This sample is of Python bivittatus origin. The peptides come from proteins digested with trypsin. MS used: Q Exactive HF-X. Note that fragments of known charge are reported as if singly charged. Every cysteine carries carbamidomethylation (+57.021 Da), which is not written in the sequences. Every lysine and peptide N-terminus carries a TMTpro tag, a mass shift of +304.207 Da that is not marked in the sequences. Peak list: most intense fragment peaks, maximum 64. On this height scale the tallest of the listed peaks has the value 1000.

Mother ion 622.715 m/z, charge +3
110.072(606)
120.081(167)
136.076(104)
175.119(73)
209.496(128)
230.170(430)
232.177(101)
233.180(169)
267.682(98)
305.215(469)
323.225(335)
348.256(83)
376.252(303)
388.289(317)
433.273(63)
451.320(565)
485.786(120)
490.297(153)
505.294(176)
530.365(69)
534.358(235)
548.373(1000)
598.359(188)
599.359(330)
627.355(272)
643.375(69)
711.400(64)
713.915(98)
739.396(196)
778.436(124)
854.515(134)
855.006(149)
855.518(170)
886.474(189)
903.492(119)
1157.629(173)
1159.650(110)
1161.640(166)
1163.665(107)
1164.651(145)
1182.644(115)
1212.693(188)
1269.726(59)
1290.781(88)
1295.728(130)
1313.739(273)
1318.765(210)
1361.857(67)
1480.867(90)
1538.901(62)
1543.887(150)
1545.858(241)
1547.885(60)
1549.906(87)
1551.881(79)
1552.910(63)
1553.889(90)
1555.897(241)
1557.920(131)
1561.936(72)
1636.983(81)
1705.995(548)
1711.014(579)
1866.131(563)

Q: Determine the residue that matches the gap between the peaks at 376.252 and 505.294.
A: Gap 129.042: glutamate (E), residue mass 129.043.

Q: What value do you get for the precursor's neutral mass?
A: 1865.123 Da, calculated as (m/z − 1.00728) × 3.

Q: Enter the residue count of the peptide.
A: The peptide is 8 residues long.

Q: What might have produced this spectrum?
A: AESFFKPK
Match confidence: very high

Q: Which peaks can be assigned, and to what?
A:
m/z 548.373: y2
m/z 451.320: y1
m/z 1866.131: parent
m/z 305.215: intact tag
m/z 376.252: b1
m/z 1318.765: b6
m/z 739.396: b4
m/z 505.294: b2
m/z 120.081: imm(F)
m/z 348.256: a1
m/z 530.365: y2-H2O
m/z 1361.857: y6
m/z 711.400: a4

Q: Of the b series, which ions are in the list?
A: b1, b2, b4 and b6.

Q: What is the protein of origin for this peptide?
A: Acylamino-acid-releasing enzyme (APEH, A0A9F2NGE1), residues 171 to 178.

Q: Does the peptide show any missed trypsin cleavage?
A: Count: 0.